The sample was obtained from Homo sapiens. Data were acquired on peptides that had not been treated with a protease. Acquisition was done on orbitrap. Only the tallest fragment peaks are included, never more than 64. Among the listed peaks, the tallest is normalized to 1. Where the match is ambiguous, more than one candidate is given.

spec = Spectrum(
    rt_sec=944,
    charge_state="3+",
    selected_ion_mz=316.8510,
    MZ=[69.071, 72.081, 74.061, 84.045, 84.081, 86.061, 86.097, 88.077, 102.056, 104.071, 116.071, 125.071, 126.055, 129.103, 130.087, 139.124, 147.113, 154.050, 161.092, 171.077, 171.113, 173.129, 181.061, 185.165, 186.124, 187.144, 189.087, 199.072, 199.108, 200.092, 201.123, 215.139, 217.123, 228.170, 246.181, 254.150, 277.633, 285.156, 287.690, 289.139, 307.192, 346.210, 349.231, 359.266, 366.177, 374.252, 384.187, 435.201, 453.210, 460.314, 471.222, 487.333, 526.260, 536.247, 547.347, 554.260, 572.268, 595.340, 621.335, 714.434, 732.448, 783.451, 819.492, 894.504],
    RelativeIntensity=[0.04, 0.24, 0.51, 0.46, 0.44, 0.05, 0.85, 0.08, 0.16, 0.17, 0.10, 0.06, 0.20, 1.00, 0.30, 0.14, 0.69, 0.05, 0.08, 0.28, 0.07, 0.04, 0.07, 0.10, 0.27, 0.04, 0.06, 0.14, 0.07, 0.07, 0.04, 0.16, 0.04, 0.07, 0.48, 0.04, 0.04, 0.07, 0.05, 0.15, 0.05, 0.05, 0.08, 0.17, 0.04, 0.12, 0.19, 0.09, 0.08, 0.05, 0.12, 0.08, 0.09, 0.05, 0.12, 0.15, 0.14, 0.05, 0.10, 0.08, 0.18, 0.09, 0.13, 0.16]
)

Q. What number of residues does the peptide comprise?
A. A total of 9 residues.

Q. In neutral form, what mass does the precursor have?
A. Take the m/z, subtract 1.00728, multiply what remains by 3, and you get 947.531 Da.

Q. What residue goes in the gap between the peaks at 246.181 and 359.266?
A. For a gap of 113.085, the match is leucine or isoleucine (L/I), with residue mass 113.084.

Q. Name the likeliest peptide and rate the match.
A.
  ESGKSTIVK (confidence 99%)

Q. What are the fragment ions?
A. 72.081 immonium V; 74.061 y(1)^2; 84.045 immonium E-H2O; 84.081 immonium K-NH3; 86.097 immonium L/I; 102.056 a(1); 129.103 y(1)-H2O; 130.087 y(1)-NH3; 147.113 y(1); 186.124 internal GK; 187.144 internal TI-CO; 189.087 a(2); 199.072 b(2)-H2O; 215.139 internal TI; 228.170 y(2)-H2O; 246.181 y(2); 359.266 y(3); 384.187 b(4)-H2O; 460.314 y(4); 471.222 b(5)-H2O; 547.347 y(5); 572.268 b(6)-H2O; 819.492 y(8)

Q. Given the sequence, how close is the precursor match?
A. The calculated m/z is 316.8502, so the error is +2.5 ppm.

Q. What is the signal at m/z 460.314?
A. Identity of m/z 460.314: y(4) - the last 4 residues (TIVK), charge 1+.

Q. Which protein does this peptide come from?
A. Guanine nucleotide-binding protein G(s) subunit alpha isoforms short (GNAS, P63092), residues 50 to 58; it is shared, with other genes numbering 8.